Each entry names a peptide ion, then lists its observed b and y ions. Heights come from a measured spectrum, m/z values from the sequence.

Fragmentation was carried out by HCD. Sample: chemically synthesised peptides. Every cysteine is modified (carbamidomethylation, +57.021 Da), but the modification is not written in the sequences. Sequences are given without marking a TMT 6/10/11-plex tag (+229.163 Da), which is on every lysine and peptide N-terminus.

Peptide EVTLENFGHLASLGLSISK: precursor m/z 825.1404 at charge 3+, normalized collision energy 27
[
(376.276 38) = y1,
(463.308 60) = y2,
(576.392 35) = y3,
(628.827 90) = b9++,
(663.424 79) = y4,
(685.369 67) = b10++,
(720.888 73) = b11++,
(764.404 31) = b12++,
(776.508 29) = y5,
(820.946 15) = b13++,
(833.529 100) = y6,
(849.457 58) = b14++,
(905.999 25) = b15++,
(915.498 14) = b6,
(946.613 29) = y7,
(949.515 14) = b16++,
(1006.057 12) = b17++,
(1033.646 30) = y8,
(1104.683 40) = y9,
(1119.588 13) = b8,
(1217.767 11) = y10
]

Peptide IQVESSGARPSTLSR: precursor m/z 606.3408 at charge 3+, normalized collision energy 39
[
(175.119 76) = y1,
(262.151 11) = y2,
(330.687 3) = y6++,
(343.254 53) = b1,
(375.235 5) = y3,
(471.313 100) = b2,
(472.767 2) = y9++,
(476.283 9) = y4,
(516.283 3) = y10++,
(559.799 11) = y11++,
(563.315 18) = y5,
(570.381 40) = b3,
(579.327 5) = b9++,
(660.367 75) = y6,
(699.424 32) = b4,
(721.894 3) = b12++,
(737.884 9) = y14++,
(786.456 11) = b5,
(821.952 6) = b14++,
(873.488 7) = b6,
(930.509 10) = b7,
(1001.547 6) = b8,
(1031.559 2) = y10
]

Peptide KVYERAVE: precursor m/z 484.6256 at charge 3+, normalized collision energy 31
[
(148.060 35) = y1,
(247.129 21) = y2,
(294.218 38) = b1++,
(343.752 41) = b2++,
(425.284 50) = b3++,
(474.267 32) = y4,
(489.805 100) = b4++,
(567.855 12) = b5++,
(603.310 24) = y5,
(766.373 41) = y6,
(865.441 56) = y7
]

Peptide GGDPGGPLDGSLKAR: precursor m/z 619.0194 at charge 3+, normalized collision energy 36
[
(175.119 11) = y1,
(246.156 2) = y2,
(287.192 2) = b1,
(344.213 2) = b2,
(358.753 1) = y4++,
(402.269 1) = y5++,
(430.779 86) = y6++,
(459.240 97) = b3,
(488.293 3) = y7++,
(556.293 1) = b4,
(593.361 7) = y9++,
(621.872 6) = y10++,
(650.383 4) = y11++,
(670.336 27) = b6,
(698.909 100) = y12++,
(716.498 1) = y4,
(803.530 1) = y5,
(805.451 3) = b13++,
(840.970 5) = b14++,
(860.552 10) = y6,
(880.473 2) = b8,
(975.578 6) = y7,
(995.500 17) = b9,
(1088.662 2) = y8,
(1185.715 2) = y9,
(1299.758 1) = y11
]

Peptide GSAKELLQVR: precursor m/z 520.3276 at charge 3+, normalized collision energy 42
[
(175.119 80) = y1,
(274.187 10) = y2,
(287.192 7) = b1,
(374.224 8) = b2,
(401.763 23) = b4++,
(402.246 10) = y3,
(445.261 10) = b3,
(466.284 100) = b5++,
(515.330 10) = y4,
(522.826 94) = b6++,
(557.861 3) = y7++,
(579.368 53) = b7++,
(593.379 6) = y8++,
(628.414 18) = y5,
(636.896 6) = y9++,
(643.398 33) = b8++,
(692.932 16) = b9++,
(757.457 8) = y6,
(931.561 1) = b5,
(1044.645 1) = b6
]

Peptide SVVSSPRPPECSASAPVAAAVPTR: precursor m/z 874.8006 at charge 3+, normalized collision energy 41
[
(175.119 80) = y1,
(276.167 5) = y2,
(317.202 85) = b1,
(343.203 1) = y7++,
(373.219 78) = y3,
(416.271 75) = b2,
(441.264 2) = y9++,
(471.782 22) = b7++,
(472.288 25) = y4,
(515.339 65) = b3,
(543.325 17) = y5,
(602.371 50) = b4,
(614.362 17) = y6,
(633.356 18) = b10++,
(685.399 29) = y7,
(689.403 49) = b5,
(713.372 15) = b11++,
(756.888 12) = b12++,
(784.468 10) = y8,
(786.456 7) = b6,
(792.396 20) = y16++,
(835.922 59) = b14++,
(840.922 30) = y17++,
(871.441 100) = b15++,
(881.520 60) = y9,
(918.973 1) = y18++,
(919.967 12) = b16++,
(942.557 6) = b7,
(952.557 20) = y10,
(967.499 10) = y19++,
(969.501 28) = b17++,
(1005.020 21) = b18++,
(1011.015 4) = y20++,
(1039.589 21) = y11,
(1054.531 11) = y21++,
(1076.057 4) = b20++,
(1104.066 10) = y22++,
(1110.627 18) = y12,
(1153.600 8) = y23++,
(1197.659 26) = y13,
(1224.641 8) = b23++,
(1357.689 18) = y14,
(1486.732 8) = y15,
(1583.805 13) = b13,
(1670.837 2) = b14,
(1680.837 21) = y17,
(1741.874 3) = b15
]

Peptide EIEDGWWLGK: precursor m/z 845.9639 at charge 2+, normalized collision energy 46
[
(359.213 100) = b1,
(376.276 14) = y1,
(433.297 34) = y2,
(472.297 25) = b2,
(546.381 16) = y3,
(601.339 19) = b3,
(716.366 55) = b4,
(732.461 9) = y4,
(773.388 38) = b5,
(959.467 9) = b6,
(975.561 3) = y6
]

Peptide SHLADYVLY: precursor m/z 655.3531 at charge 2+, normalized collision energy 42
[
(182.081 5) = y1,
(295.165 3) = y2,
(317.202 5) = b1,
(319.695 13) = b4++,
(377.208 100) = b5++,
(454.261 60) = b2,
(458.740 3) = b6++,
(567.345 14) = b3,
(638.382 9) = b4,
(753.409 71) = b5,
(916.473 11) = b6,
(1015.541 2) = b7
]

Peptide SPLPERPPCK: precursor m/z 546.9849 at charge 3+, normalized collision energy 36
[
(317.202 63) = b1,
(365.710 59) = y4++,
(376.276 22) = y1,
(443.760 24) = y5++,
(455.271 65) = b6++,
(503.798 3) = b7++,
(527.339 71) = b3,
(536.306 16) = y2,
(556.808 27) = y7++,
(613.350 5) = y8++,
(633.359 42) = y3,
(661.876 100) = y9++,
(730.412 96) = y4,
(753.434 23) = b5,
(909.536 4) = b6,
(1112.608 13) = y7
]

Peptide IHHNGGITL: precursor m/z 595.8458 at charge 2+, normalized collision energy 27
[
(233.150 13) = y2,
(343.254 4) = b1,
(346.234 1) = y3,
(366.211 14) = b4++,
(394.722 10) = b5++,
(423.233 54) = b6++,
(460.277 2) = y5,
(479.775 100) = b7++,
(530.298 46) = b8++,
(617.372 13) = b3,
(711.378 6) = y7,
(731.415 6) = b4,
(788.436 1) = b5,
(845.458 3) = b6,
(848.437 1) = y8,
(958.542 6) = b7
]

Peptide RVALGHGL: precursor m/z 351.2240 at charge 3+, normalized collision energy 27
[
(132.102 17) = y1,
(189.123 26) = y2,
(193.639 4) = b1++,
(278.692 2) = b3++,
(326.182 4) = y3,
(335.234 3) = b4++,
(363.745 100) = b5++,
(383.204 3) = y4,
(386.271 1) = b1,
(432.274 39) = b6++,
(460.785 29) = b7++,
(496.288 4) = y5,
(567.325 1) = y6,
(669.461 1) = b4,
(726.482 12) = b5
]